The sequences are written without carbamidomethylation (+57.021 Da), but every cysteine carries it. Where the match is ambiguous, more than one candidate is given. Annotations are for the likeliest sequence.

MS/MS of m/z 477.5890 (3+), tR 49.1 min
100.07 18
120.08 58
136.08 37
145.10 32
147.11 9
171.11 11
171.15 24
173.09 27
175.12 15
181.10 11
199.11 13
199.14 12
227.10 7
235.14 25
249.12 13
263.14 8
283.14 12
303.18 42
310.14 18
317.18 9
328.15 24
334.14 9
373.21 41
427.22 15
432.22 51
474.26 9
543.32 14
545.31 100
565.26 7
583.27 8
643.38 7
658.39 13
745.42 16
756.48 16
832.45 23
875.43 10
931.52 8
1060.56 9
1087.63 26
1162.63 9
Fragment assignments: 145.10: a2; 171.11: internal TP-CO; 173.09: b2; 175.12: y1; 181.10: internal TP-H2O; 199.11: internal TP; 303.18: y2; 310.14: internal PTE-H2O; 328.15: internal PTE; 427.22: internal PTEV; 432.22: y3; 545.31: y4; 658.39: y5; 745.42: y6; 832.45: y7; 931.52: y8; 1060.56: y9
Best match: ATPTEVSSILEQR
Certainty: 99%
Mods: none
Theoretical neutral mass: 1429.7413 Da
Precursor mass error: +2.7 ppm
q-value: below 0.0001
Species: Sordaria macrospora

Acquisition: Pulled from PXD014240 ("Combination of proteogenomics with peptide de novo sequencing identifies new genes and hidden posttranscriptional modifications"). Sample source (organism): Sordaria macrospora. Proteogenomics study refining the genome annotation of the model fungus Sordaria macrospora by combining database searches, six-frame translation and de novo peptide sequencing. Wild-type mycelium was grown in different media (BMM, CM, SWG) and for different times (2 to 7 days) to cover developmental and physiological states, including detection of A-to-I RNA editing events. Sample conditions: strain: R19027 (wild type); genotype: wild type; genome: PRJNA391581; material: mycelium; time: 7 days; medium: BMM liquid medium; method: trypsin digestion, pH 8. Protease: trypsin.